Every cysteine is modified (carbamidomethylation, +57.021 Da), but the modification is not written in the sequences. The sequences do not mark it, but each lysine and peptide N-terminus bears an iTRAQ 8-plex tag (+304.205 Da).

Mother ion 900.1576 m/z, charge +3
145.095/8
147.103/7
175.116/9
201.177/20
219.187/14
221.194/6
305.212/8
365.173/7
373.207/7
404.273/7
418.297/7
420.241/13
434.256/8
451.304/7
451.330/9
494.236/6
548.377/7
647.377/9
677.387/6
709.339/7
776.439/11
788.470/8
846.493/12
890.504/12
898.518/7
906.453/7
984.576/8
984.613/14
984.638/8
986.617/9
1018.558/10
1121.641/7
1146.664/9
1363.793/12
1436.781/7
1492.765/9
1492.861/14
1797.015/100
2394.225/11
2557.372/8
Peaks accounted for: b1 (420.241), b4 (647.377), intact tag (305.212), y10 (1436.781)
Ranking:
1) DAGVEIEPFGDLNTEAERK, probability 0.60
2) something unlisted, probability 0.40

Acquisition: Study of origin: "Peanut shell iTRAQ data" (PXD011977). The sample was taken from Arachis hypogaea. Experimental condition: run type: fraction series; material: shell; extract: high-pH reversed-phase peptide fraction; itraq channels: mixed treatment conditions. Protease used: trypsin. Spectra from TripleTOF 5600.